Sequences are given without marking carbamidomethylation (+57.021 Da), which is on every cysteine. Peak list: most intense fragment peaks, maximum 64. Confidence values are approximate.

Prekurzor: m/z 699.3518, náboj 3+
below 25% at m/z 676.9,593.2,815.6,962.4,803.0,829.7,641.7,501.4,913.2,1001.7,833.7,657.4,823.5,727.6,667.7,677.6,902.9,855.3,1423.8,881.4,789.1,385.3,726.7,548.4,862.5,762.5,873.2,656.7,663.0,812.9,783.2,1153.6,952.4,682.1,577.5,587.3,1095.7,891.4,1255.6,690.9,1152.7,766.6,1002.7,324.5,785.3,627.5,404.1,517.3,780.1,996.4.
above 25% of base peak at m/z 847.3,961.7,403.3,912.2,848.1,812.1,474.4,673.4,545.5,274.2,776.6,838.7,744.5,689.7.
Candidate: FYKLDVDDVGEAAQAAEVR, 0.99
PTMs: none; Formula: C92H142N24O32; Share of listed intensity explained: 70%; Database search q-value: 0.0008; Species: Serendipita vermifera; Precursor neutral mass: 2095.034 Da; Order taken from the database: F1-K3, L4-V6, D7-V9
Marked peaks:
274.2: y2
385.3: y3-H2O
403.3: y3
404.1: y3 isotope
474.4: y4
501.4: y10²⁺
545.5: y5
548.4: b9²⁺
641.7: b11²⁺
673.4: y6
676.9: b12²⁺
727.6: y7-NH3
744.5: y7
766.6: b6
776.6: b14²⁺
803.0: b15-H2O²⁺
812.1: b15²⁺
815.6: y8
829.7: y16²⁺
838.7: b16-H2O²⁺
847.3: b16²⁺
912.2: b17²⁺
961.7: b18²⁺
1001.7: y10
1002.7: y10 isotope
1095.7: b9
1152.7: b10
1423.8: b13

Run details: The sample derives from Serendipita vermifera MAFF 305830. Sample details: method: 2D LC-MS/MS, LTQ Orbitrap. The protease here was trypsin. Fragment m/z values are accurate only to about 0.5.